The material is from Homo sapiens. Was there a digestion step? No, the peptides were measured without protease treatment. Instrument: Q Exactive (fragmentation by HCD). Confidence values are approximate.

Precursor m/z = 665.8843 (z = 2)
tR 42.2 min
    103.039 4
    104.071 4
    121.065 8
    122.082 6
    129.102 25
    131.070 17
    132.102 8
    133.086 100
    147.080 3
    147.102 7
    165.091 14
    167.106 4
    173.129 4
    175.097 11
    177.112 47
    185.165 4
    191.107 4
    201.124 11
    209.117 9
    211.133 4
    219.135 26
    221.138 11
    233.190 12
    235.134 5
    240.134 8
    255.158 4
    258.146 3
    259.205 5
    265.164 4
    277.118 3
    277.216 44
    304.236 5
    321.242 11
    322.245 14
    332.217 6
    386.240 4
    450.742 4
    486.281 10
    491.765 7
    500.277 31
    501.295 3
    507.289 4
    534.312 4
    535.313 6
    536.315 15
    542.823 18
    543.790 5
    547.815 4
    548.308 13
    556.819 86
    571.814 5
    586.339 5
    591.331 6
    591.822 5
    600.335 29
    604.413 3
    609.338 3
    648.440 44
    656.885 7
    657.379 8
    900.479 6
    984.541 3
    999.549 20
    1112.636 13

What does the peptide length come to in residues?
It contains 11 residues.

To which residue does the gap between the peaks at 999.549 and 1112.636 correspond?
Observed difference: 113.087. Matching residue: leucine or isoleucine (L/I). Residue mass: 113.084.

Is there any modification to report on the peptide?
No reportable modification.

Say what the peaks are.
132.102 [y(1)] | 219.135 [y(2)] | 332.217 [y(3)] | 258.146 [b(2)] | 386.240 [b(3)] | 900.479 [b(7)] | 450.742 [b(7) 2+] | 999.549 [b(8)] | 500.277 [b(8) 2+] | 1112.636 [b(9)] | 556.819 [b(9) 2+] | 600.335 [b(10) 2+] | 201.124 [y(2)-H2O] | 240.134 [b(2)-H2O] | 491.765 [b(8)-NH3 2+] | 547.815 [b(9)-H2O 2+] | 548.308 [b(9)-NH3 2+] | 591.331 [b(10)-H2O 2+] | 591.822 [b(10)-NH3 2+]

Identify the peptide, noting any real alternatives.
- KEKKEEQVISL (99%)

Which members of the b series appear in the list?
b2, b3, b7, b8, b9 and b10.

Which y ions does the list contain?
y1, y2 and y3.